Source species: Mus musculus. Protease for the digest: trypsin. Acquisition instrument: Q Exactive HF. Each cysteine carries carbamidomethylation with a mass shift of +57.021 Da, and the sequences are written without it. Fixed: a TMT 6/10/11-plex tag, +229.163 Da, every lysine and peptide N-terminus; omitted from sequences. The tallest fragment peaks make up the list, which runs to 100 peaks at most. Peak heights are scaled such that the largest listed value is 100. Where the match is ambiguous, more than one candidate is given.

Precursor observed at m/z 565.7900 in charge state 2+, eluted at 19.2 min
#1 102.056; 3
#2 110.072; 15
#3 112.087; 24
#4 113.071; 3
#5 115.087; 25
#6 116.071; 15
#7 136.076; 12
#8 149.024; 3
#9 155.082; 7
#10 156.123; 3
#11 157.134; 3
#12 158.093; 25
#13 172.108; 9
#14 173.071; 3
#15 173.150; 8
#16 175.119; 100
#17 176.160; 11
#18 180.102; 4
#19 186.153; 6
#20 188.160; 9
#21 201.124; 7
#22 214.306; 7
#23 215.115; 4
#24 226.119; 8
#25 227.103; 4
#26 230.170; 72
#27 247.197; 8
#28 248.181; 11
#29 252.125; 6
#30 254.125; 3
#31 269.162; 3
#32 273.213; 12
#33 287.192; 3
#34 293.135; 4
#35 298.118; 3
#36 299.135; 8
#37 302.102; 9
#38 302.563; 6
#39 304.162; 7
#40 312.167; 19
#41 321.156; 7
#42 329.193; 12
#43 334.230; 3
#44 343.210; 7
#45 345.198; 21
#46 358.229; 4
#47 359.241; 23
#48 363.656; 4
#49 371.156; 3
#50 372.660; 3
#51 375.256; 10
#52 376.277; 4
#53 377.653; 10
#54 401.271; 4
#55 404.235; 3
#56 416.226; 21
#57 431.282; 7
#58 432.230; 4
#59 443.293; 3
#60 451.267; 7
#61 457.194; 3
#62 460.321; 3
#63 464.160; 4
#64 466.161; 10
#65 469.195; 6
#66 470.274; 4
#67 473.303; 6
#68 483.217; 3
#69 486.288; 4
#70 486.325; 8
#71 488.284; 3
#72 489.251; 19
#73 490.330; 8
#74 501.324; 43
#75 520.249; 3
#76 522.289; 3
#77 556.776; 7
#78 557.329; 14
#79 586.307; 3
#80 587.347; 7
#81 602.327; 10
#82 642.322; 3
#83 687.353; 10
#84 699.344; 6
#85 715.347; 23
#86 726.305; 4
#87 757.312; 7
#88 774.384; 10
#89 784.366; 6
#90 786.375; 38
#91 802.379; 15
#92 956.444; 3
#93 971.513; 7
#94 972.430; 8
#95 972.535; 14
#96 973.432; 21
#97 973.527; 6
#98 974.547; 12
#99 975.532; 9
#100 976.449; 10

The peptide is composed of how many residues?
9 residues long.

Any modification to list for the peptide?
Modifications to report: none.

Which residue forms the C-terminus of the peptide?
It is arginine (R).

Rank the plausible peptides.
DSGPESPGR
Assignment confidence: near certain, 99%

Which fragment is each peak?
immonium E 102.056
immonium R-NH3 112.087
y1-NH3 158.093
y1 175.119
y2-NH3 215.115
intact tag 230.170
y3-NH3 312.167
y3 329.193
b1 345.198
internal-SGPE 371.156
a2 404.235
y4 416.226
b2 432.230
b3 489.251
precursor-H2O^2 556.776
b4 586.307
y6 642.322
a5 687.353
y7 699.344
b5 715.347
a6 774.384
b6-H2O 784.366
y8 786.375
b6 802.379

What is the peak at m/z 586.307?
The signal at m/z 586.307 corresponds to b4, namely the first 4 residues (DSGP), charge 1+.